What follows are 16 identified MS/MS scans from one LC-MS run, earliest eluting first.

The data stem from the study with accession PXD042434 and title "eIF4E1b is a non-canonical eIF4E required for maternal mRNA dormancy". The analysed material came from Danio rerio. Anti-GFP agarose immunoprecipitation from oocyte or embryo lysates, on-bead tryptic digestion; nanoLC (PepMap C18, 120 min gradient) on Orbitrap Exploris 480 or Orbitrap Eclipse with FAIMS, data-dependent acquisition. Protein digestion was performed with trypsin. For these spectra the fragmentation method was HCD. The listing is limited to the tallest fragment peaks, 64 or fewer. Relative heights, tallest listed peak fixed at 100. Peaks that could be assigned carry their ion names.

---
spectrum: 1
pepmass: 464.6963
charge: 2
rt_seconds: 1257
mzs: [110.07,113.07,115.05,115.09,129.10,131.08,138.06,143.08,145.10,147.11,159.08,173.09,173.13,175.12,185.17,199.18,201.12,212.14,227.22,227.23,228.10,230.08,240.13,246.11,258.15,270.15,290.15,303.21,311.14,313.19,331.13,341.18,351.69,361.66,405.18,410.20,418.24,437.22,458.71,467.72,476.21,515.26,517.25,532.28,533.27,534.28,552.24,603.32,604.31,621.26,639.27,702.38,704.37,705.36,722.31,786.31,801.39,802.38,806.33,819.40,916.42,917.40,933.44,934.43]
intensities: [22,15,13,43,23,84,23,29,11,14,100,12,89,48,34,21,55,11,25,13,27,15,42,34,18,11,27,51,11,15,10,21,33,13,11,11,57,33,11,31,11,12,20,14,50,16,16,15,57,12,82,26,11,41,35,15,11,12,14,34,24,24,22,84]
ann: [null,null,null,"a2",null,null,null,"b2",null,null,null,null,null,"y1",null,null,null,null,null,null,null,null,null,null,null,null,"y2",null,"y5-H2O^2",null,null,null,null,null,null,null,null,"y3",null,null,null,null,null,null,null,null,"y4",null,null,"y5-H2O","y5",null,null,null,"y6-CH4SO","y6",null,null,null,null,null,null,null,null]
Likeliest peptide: AAM[Oxidation]SDFDR, 99%
Mods: oxidation on M3
Molecular formula: C37H57N11O15S
Mass error: +2.6 ppm
Matched intensity: 19%
Protein match: Large ribosomal subunit protein eL14 (rpl14, Q6DRN7)
Stretches of unproven order: none

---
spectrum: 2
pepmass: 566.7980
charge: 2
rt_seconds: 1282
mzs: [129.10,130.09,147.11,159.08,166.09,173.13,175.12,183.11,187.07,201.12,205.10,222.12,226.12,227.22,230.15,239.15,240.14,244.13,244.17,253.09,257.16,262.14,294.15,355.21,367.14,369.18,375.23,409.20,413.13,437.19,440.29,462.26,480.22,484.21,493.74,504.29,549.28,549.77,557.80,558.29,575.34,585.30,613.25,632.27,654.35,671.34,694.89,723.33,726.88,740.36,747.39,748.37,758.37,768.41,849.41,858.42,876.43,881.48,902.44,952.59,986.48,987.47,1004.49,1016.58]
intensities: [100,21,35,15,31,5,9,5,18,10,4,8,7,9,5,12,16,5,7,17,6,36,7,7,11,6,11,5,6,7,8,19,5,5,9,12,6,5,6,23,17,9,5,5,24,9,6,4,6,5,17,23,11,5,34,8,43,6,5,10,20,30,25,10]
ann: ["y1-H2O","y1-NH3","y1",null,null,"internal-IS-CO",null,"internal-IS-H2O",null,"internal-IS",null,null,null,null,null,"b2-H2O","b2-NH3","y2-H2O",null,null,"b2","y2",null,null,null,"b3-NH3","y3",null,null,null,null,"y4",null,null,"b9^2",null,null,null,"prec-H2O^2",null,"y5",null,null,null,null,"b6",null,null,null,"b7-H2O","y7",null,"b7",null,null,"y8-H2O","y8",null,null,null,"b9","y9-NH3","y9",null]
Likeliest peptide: KQEGDISLDK, 99%
Mods: none
Molecular formula: C47H81N13O19
Mass error: +3.8 ppm
Matched intensity: 56%
Protein match: Symplekin (sympk, A0A0R4I9D6)
Stretches of unproven order: G4-D5
Likely also present: DAVTYTEHAK (2+), giving b2 187.07, y3 355.21, y5 585.30, y6 748.37, y7 849.41

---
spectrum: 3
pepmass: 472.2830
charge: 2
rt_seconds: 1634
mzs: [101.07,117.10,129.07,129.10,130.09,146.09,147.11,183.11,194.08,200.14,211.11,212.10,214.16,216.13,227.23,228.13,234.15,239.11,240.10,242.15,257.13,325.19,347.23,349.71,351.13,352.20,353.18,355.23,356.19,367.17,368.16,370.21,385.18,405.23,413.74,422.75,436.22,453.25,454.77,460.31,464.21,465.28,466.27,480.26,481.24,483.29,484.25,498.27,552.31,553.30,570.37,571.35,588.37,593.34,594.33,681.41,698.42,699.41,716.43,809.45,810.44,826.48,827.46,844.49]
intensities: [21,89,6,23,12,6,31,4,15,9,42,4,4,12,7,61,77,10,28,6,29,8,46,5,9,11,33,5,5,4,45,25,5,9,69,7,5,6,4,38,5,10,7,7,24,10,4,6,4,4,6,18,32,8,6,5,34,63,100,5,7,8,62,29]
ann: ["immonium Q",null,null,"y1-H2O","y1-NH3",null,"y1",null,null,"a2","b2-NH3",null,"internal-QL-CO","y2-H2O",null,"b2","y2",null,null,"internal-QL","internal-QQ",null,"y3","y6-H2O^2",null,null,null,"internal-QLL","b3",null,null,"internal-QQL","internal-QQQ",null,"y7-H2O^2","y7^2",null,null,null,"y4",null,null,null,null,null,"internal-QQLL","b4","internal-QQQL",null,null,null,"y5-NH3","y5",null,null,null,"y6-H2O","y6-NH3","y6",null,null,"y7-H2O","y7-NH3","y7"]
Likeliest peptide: VQQQLLSK, 99%
Mods: none
Molecular formula: C41H74N12O13
Mass error: +1.7 ppm
Matched intensity: 69%
Protein match: Eukaryotic translation initiation factor 4 gamma 1a isoform X1 (eif4g1a, A0A8M3B020)
Stretches of unproven order: none

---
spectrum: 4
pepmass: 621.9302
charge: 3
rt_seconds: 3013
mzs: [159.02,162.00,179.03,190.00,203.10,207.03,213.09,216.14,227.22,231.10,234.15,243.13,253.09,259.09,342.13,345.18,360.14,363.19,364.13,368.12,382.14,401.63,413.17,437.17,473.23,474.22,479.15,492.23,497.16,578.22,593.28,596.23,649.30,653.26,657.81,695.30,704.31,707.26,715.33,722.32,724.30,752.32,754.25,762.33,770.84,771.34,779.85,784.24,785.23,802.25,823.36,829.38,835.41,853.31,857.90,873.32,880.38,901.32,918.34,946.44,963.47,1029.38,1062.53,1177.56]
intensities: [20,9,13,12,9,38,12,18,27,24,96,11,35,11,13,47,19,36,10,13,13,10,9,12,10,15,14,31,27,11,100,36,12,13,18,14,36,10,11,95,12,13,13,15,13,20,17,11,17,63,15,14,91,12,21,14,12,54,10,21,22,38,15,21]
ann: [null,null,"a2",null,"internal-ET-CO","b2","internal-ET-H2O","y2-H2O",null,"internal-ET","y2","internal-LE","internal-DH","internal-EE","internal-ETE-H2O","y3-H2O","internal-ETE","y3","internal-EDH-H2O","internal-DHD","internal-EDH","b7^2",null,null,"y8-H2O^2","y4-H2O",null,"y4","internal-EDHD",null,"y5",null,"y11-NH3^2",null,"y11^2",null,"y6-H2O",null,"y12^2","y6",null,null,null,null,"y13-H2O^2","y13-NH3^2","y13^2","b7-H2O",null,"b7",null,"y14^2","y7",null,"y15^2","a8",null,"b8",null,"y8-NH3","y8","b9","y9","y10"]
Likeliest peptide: C[+45.9877]GVEDHDVQLETEESK, 90%
Protein match: Testin (tes, F1QNJ3)

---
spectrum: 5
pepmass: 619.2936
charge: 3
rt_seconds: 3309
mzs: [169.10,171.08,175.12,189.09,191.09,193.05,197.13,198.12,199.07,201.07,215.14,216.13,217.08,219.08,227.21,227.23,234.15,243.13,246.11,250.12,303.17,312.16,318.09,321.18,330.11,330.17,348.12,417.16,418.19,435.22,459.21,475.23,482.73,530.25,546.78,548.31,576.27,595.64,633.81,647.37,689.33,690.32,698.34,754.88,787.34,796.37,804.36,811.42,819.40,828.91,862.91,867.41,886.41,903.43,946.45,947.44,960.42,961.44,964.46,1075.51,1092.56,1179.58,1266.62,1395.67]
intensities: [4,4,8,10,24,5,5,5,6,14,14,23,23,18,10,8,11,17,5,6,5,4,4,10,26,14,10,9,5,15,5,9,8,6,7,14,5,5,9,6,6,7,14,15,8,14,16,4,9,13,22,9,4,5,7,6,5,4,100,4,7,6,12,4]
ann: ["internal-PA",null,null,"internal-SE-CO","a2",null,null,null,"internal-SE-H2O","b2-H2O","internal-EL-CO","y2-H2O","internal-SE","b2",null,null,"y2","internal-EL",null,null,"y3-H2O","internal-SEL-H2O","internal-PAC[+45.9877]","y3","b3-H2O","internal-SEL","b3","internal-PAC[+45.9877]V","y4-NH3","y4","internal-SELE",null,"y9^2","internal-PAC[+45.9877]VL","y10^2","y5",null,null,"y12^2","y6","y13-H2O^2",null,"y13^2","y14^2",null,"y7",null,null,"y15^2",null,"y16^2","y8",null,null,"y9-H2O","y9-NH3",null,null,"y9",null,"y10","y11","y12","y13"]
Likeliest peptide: MSELESSKPAC[+45.9877]VLNSSK, 90%
Protein match: Vesicle-associated membrane protein-associated protein A (vapa, A0AC36K3U2)

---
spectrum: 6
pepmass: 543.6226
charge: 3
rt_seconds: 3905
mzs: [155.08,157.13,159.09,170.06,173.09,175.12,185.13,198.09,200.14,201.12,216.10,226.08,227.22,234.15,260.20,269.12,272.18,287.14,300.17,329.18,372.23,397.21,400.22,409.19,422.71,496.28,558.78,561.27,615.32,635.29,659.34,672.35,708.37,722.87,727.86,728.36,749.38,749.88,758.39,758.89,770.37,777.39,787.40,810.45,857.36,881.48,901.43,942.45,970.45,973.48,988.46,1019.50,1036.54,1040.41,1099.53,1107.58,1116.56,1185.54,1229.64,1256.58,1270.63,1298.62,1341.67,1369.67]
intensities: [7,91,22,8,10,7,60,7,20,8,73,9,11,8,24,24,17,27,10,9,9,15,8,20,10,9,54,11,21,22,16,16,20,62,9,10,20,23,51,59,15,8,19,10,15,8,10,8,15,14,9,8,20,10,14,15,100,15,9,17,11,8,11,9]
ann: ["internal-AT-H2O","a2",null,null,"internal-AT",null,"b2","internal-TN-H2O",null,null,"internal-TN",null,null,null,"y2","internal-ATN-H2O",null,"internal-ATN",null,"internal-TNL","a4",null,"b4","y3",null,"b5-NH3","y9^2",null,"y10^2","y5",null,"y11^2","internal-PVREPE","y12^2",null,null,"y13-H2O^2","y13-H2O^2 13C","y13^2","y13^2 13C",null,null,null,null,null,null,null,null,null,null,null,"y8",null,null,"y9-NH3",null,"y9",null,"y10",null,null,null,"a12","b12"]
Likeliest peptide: IATNLPVREPEC[+45.9877]LK, 90%

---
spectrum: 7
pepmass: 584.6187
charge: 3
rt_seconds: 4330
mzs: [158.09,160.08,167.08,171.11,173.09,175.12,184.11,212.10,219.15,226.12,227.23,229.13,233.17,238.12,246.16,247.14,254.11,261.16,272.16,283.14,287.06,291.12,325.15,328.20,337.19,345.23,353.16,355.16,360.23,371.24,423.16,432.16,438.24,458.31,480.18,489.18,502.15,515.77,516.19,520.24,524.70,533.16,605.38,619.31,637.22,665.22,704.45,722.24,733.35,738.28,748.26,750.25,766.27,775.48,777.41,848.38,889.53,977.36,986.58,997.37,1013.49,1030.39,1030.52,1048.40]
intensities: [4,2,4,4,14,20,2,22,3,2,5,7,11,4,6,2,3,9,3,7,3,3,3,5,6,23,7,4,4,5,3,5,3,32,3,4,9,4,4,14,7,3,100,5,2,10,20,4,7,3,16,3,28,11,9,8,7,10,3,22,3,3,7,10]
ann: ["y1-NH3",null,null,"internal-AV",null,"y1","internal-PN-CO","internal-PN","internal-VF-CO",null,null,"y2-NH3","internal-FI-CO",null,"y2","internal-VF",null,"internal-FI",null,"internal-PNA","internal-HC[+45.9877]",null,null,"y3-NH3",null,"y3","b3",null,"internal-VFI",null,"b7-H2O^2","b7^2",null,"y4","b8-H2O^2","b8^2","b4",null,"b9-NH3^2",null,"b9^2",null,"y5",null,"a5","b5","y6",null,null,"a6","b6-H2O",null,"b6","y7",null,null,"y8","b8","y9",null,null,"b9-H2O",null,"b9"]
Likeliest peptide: NTHC[+45.9877]YTPNAVFIVAR, 90%

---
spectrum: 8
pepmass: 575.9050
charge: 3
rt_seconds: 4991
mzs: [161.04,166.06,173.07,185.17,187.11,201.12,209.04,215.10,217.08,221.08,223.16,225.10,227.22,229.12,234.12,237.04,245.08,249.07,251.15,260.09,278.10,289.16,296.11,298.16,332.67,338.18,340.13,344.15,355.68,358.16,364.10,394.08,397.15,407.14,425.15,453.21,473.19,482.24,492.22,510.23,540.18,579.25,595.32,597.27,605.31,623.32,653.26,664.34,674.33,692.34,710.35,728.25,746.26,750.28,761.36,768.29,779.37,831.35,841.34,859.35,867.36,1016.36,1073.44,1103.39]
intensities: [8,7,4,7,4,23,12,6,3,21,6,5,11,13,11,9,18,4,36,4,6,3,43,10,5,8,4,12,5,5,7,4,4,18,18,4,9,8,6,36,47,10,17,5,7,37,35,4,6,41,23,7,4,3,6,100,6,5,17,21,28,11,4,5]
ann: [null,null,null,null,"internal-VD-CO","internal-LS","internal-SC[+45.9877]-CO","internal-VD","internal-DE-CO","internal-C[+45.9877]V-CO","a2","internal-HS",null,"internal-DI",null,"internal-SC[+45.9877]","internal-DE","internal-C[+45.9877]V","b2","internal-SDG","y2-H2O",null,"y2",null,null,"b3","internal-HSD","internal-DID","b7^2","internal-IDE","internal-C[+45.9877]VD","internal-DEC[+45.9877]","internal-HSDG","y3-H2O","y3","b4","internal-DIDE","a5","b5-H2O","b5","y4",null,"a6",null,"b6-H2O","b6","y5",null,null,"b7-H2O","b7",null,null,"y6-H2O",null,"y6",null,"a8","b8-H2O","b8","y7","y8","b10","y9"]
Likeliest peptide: LHSDGLSC[+45.9877]VDIDEC[+45.9877]K, 90%
Protein match: Uncharacterized protein si:dkey-88l16.3 isoform X1 (si:dkey-88l16.3, A0AC58GLH5)

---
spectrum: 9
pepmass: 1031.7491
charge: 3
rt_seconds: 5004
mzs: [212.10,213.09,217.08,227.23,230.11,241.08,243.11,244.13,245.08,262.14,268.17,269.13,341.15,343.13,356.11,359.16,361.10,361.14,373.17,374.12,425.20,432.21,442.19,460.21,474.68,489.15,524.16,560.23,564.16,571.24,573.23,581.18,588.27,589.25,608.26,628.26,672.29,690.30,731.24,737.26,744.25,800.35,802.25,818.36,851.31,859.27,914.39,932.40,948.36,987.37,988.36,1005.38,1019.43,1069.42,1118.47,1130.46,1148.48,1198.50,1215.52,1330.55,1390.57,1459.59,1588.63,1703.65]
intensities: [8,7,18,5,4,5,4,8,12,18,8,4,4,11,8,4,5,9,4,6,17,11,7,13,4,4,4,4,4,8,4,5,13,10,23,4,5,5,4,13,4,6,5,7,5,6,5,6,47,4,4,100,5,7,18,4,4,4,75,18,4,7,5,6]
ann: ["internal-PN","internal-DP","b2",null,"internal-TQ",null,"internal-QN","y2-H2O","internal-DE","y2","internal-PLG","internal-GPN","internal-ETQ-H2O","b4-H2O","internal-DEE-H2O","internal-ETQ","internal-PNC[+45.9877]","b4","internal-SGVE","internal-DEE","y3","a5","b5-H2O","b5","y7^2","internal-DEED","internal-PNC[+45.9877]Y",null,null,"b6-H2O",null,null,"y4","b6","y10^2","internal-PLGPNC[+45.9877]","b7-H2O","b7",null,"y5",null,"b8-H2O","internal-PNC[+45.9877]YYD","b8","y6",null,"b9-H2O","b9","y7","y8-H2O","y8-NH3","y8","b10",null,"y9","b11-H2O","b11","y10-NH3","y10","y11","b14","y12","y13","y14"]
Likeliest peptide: TDSGVETQNSEGNADEEDPLGPNC[+45.9877]YYDK, 90%
Protein match: LSM14A mRNA processing body assembly factor b isoform X1 (lsm14ab, A0A0R4IVM1)

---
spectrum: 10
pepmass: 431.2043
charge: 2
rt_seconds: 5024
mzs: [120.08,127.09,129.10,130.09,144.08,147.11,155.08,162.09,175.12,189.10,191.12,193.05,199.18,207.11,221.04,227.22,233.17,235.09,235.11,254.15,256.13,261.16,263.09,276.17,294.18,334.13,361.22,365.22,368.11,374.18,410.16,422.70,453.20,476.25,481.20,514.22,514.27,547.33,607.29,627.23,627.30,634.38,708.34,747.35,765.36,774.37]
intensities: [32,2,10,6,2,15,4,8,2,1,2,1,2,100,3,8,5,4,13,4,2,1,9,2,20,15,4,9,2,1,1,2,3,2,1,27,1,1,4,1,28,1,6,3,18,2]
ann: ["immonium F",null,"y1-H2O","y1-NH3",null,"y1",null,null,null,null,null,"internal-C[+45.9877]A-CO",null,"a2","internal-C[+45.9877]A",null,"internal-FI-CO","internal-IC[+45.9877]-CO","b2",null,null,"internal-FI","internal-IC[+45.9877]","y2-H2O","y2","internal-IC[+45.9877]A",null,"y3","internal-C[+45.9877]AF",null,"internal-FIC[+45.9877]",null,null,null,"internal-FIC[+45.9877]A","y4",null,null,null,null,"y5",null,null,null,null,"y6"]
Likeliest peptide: SFIC[+45.9877]AFK, 90%

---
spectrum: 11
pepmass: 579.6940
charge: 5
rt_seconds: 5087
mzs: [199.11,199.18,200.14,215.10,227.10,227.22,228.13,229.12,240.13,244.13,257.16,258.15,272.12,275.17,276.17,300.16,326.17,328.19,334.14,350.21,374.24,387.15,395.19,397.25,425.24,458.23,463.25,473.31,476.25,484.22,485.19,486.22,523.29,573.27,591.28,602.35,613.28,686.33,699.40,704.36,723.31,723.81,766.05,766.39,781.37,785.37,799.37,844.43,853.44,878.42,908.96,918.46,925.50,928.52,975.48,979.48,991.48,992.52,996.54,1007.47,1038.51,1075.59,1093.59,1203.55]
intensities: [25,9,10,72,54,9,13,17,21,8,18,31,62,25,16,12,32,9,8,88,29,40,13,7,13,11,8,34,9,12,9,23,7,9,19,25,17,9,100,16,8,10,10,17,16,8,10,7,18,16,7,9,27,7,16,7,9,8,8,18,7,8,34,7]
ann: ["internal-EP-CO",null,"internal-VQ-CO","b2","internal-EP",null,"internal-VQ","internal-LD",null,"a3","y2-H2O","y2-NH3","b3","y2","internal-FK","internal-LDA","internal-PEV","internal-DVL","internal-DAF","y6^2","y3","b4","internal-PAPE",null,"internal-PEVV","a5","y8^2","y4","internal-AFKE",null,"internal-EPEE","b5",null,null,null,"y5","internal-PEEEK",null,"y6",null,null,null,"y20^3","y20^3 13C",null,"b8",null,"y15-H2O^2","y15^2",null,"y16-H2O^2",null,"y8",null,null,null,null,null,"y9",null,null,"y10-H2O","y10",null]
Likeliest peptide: DVGDVLDAFKEPEEEKPAPEPEVVQK, 99%
Mods: none
Molecular formula: C128H200N30O46
Mass error: +3.6 ppm
Matched intensity: 78%
Protein match: Eukaryotic translation initiation factor 4 gamma 1a isoform X1 (eif4g1a, A0A8M3B020)
Stretches of unproven order: D1-V2, D7-A8, F9-E11, P12-K16, P19-E20, Q25-K26

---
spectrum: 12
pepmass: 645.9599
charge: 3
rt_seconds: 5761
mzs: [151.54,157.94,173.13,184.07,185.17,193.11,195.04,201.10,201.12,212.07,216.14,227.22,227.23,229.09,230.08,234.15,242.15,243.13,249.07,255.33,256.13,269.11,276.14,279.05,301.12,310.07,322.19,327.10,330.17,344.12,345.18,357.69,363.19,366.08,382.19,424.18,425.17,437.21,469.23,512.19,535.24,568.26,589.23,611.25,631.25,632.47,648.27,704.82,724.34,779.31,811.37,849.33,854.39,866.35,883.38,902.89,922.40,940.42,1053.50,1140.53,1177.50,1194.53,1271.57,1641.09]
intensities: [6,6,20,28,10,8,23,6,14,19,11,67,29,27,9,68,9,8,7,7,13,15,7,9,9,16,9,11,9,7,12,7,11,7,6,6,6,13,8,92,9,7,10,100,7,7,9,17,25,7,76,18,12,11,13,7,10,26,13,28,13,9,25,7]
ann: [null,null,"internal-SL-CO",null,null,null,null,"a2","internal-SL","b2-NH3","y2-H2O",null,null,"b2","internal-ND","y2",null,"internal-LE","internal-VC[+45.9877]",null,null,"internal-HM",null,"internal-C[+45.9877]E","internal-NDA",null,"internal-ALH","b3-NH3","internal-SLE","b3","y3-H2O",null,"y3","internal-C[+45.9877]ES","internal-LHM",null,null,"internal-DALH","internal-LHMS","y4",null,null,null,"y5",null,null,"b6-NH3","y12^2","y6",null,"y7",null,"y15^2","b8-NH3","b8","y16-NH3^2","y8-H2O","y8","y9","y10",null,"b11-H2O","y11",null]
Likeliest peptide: NNDALHMSLESLVC[+45.9877]ESK, 90%
Protein match: Unconventional myosin-VI (myo6b, A0A8M1N1X8)

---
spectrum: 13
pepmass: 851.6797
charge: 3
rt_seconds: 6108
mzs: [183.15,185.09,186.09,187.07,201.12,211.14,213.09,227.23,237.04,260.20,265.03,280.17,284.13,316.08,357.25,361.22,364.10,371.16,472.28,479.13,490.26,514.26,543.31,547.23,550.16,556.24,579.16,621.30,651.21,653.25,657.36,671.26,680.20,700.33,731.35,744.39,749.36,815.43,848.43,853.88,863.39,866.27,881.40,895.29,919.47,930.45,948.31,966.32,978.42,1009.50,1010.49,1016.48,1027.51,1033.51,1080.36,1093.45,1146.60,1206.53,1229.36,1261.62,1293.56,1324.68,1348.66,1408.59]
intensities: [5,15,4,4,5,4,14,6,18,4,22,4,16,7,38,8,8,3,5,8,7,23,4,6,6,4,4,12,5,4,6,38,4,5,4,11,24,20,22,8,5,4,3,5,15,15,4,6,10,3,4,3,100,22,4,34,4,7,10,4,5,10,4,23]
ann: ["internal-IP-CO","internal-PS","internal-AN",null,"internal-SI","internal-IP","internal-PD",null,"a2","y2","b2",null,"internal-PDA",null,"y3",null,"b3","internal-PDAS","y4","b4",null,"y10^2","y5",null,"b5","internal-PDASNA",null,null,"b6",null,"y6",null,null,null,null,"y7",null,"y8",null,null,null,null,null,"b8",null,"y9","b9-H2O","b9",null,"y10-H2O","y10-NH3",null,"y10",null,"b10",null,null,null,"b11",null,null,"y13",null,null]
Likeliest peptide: DC[+45.9877]VDATDEANC[+45.9877]PSIPDASNADPLK, 90%
Protein match: Uncharacterized protein si:dkey-88l16.3 isoform X1 (si:dkey-88l16.3, A0AC58GLH5)
Likely also present: DALRDEYDDLSDLNAVQMESVR (3+), giving b2 187.07, y3 361.22, y4 490.26, y5 621.30, b6 700.33, y6 749.36, y7 848.43, b7 863.39, y8 919.47, b8 978.42, y9 1033.51, b9 1093.45, y10 1146.60, b10 1206.53, y11 1261.62, b11 1293.56, y12 1348.66, b12 1408.59

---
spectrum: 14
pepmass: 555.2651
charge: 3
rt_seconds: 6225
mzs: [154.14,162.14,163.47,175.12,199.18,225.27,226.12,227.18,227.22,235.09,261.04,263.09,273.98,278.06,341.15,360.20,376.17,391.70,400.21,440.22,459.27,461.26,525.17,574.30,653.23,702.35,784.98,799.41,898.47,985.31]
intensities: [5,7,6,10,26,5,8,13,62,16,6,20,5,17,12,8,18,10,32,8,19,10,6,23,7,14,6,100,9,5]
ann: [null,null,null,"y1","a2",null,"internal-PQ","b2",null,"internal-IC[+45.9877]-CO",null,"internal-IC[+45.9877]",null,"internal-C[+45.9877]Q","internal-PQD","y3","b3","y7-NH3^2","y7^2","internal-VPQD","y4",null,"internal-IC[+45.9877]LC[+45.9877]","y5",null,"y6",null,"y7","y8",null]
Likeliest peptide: IIC[+45.9877]LC[+45.9877]QVPQDVANR, 90%
Protein match: Alanine--tRNA ligase (aars1, Q1LVL3)

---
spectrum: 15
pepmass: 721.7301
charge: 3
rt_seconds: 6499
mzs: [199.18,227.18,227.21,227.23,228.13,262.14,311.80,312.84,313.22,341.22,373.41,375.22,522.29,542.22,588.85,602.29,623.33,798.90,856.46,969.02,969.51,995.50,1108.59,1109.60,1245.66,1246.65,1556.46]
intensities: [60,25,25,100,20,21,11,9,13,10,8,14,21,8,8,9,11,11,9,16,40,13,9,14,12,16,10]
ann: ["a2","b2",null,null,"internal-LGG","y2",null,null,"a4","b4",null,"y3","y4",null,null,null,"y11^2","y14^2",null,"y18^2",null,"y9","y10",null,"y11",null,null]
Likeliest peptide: ILGGLLSTYHLSGDTLFLDK, 90%
Mods: none
Molecular formula: C100H159N23O30
Mass error: +2.8 ppm
Matched intensity: 49%
Protein match: alpha-1,2-Mannosidase (man1b1a, E7F4N5)
Stretches of unproven order: S7-Y9, S12-L16, D19-K20

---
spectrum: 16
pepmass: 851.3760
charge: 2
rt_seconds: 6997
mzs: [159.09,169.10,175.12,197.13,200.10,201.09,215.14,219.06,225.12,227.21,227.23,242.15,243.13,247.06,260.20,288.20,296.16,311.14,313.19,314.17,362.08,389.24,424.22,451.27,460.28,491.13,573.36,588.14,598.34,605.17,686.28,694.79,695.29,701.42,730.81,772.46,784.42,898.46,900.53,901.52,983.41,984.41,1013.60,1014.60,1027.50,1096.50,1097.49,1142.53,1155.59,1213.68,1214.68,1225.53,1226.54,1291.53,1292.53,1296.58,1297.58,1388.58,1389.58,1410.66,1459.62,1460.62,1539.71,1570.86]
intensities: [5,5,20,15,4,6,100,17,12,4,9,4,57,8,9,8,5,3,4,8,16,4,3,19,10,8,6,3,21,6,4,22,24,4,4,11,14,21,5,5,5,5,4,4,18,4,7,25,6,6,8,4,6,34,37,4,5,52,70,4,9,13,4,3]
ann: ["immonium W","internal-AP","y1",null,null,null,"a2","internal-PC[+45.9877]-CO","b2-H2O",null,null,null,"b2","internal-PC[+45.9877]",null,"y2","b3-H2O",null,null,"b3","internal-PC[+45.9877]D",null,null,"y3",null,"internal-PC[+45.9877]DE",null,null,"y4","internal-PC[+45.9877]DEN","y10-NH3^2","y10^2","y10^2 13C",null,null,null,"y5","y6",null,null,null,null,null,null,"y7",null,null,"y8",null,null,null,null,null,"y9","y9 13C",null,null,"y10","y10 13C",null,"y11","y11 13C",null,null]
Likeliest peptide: ELAPC[+45.9877]DENWFYIR, 90%
Protein match: Small ribosomal subunit protein eS19 (rps19, A0A0R4IJ49)
Likely also present: LEGDSTELHDQIAELQAQIAELK (3+), giving y2 260.20, y3 389.24, y4 460.28, y5 573.36, y6 701.42, y7 772.46, y9 1013.60, y11 1213.68